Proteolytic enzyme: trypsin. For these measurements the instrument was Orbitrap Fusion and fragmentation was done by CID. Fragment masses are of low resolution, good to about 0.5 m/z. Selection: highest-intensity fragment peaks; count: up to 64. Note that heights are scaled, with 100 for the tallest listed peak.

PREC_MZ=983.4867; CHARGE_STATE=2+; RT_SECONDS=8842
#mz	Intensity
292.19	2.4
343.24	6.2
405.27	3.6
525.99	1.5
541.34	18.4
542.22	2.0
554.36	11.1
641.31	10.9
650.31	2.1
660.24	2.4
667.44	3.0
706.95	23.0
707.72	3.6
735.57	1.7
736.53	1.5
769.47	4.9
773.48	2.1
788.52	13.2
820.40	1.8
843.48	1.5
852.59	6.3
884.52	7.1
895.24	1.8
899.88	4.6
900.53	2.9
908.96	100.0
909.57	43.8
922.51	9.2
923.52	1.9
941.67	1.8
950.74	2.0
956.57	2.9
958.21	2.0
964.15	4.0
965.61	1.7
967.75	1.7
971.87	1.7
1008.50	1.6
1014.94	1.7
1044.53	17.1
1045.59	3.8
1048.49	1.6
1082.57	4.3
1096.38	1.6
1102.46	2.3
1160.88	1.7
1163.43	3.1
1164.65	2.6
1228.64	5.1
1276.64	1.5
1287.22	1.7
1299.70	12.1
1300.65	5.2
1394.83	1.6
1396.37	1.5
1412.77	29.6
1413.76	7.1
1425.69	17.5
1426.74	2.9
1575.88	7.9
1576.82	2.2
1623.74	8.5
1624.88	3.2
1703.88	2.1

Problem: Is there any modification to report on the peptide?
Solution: Yes. Modification(s): a TMT 6/10/11-plex tag on the N-terminus and carbamidomethylation on C7.

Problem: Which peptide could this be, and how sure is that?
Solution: (+229.16)-LPTPMDC(+57.02)PSAIYQLM
Conf.: 0.99
Also possible: none

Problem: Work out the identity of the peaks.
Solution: b1 (343.24); b3 (541.34); b3 iso1 (542.22); y4 (554.36); y5-NH3 (650.31); y5 (667.44); b5 (769.47); b6 (884.52); y8 (922.51); y8 iso1 (923.52); b7 (1044.53); b7 iso1 (1045.59); y9 (1082.57); b9 (1228.64); b10 (1299.70); b10 iso1 (1300.65); b11 (1412.77); b11 iso1 (1413.76); y12 (1425.69); y12 iso1 (1426.74); b12 (1575.88); b12 iso1 (1576.82); y14 (1623.74); y14 iso1 (1624.88); b13 (1703.88)